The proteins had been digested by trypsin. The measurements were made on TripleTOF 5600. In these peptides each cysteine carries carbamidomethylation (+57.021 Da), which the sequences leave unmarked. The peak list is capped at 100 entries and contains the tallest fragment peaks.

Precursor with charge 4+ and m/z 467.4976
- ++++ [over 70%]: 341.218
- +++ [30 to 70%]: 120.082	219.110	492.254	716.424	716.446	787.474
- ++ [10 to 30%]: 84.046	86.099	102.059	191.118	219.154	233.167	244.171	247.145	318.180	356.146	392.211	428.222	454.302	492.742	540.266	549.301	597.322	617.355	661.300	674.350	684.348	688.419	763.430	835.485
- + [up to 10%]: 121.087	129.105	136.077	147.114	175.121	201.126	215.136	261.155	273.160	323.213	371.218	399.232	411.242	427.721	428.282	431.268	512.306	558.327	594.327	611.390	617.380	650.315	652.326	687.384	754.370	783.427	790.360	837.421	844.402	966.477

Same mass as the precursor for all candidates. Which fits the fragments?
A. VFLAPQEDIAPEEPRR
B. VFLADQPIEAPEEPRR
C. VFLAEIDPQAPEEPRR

Option B: VFLADQPIEAPEEPRR.

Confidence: 99%
Ions assigned:
mz,ion
84.046,immonium E-H2O
86.099,immonium L/I
120.082,immonium F
121.087,immonium F 13C
175.121,y1
219.154,a2
247.145,b2
356.146,PEE internal
392.211,y6^2+
411.242,y3-NH3
427.721,y7^2+
428.282,y3
431.268,b4
492.254,y8^2+
597.322,y10^2+
674.350,b6
754.370,y13^2+
783.427,y6
837.421,y7-NH3
966.477,y8-NH3